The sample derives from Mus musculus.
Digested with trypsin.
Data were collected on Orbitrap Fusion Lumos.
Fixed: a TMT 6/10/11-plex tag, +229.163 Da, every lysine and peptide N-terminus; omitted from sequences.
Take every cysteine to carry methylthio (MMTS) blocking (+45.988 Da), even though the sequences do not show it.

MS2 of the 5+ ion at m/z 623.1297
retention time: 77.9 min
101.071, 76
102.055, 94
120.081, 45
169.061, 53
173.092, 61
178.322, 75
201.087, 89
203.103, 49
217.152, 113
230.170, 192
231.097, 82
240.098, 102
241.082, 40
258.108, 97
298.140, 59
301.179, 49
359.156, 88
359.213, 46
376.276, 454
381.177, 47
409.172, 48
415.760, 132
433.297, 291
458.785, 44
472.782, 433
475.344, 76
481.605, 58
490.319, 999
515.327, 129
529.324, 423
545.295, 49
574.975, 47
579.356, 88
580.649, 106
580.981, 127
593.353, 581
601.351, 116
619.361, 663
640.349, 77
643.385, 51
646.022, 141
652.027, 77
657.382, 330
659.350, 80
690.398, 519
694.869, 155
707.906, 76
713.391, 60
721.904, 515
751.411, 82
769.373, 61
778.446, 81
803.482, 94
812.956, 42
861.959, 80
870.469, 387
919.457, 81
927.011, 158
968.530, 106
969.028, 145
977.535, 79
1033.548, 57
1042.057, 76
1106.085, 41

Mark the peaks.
{"376.276": "y1 +K", "433.297": "y2 +G", "217.152": "y2++", "490.319": "y3 +G", "619.361": "y4 +E", "690.398": "y5 +A", "803.482": "y6 +I", "359.213": "b1 +E", "415.760": "b3++ +NK", "472.782": "b4++ +N", "529.324": "b5++ +L", "593.353": "b6++ +Q", "657.382": "b7++ +Q", "721.904": "b8++ +E", "778.446": "b9++ +I", "919.457": "b11++ +S(ph)D", "601.351": "y4-H2O", "301.179": "y4-H2O++", "713.391": "b8-NH3++", "812.956": "b10-H3PO4++", "870.469": "b11-H3PO4++", "927.011": "b12-H3PO4++", "977.535": "b13-H3PO4++", "1042.057": "b14-H3PO4++", "1106.085": "b15-H3PO4++", "173.092": "internal AE-CO", "201.087": "internal AE", "203.103": "internal TE-CO", "231.097": "internal TE", "240.098": "internal QE-H2O", "258.108": "internal QE", "359.156": "internal TEQ", "101.071": "Q immonium", "102.055": "E immonium", "230.170": "intact tag"}

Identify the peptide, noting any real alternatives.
{"ENKNLQQEIS(ph)DLTEQIAEGGK": "99%"}

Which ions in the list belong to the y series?
y1, y2, y3, y4, y5 and y6.